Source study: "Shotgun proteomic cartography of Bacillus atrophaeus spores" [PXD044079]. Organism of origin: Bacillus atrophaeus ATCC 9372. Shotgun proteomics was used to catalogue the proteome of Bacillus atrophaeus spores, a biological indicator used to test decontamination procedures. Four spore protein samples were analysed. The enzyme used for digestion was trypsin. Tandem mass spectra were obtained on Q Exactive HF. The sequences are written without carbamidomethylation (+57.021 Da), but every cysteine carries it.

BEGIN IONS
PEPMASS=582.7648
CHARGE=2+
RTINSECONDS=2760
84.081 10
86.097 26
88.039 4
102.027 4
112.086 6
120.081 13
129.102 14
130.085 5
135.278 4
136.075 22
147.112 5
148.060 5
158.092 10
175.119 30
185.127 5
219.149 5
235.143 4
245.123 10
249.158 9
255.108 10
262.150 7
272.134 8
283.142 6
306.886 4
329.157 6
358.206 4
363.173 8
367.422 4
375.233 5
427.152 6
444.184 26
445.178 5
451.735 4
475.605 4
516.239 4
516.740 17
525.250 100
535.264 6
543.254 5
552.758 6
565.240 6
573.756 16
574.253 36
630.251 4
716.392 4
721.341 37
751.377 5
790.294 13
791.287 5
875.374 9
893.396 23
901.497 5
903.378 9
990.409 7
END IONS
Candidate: DRGDWCISR
Est. probability: 0.99
Molecular formula: C47H73N17O16S; Error: +0.7 ppm; Explained intensity: 71%; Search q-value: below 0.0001; Protein match: Isoleucine--tRNA ligase (ileS, A0ABM5LW45); Location: 446-454; Organism: Bacillus atrophaeus; Precursor neutral mass: 1163.515 Da; Order not shown by the fragments: none
Fragment assignments: {"imm L/I": 86.097, "a1+": 88.039, "imm R-NH3": 112.086, "y1-NH3+": 158.092, "y1+": 175.119, "y2-NH3+": 245.123, "b2-NH3+": 255.108, "y2+": 262.150, "b2+": 272.134, "b3+": 329.157, "y3-NH3+": 358.206, "y3+": 375.233, "b4-NH3+": 427.152, "b4+": 444.184, "y8-H2O++": 516.239, "y8-NH3++": 516.740, "y8++": 525.250, "y4+": 535.264, "precursor-H2O++": 573.756, "precursor-NH3++": 574.253, "y5+": 721.341, "b6+": 790.294, "y7-H2O+": 875.374, "y7+": 893.396, "b7+": 903.378, "b8+": 990.409}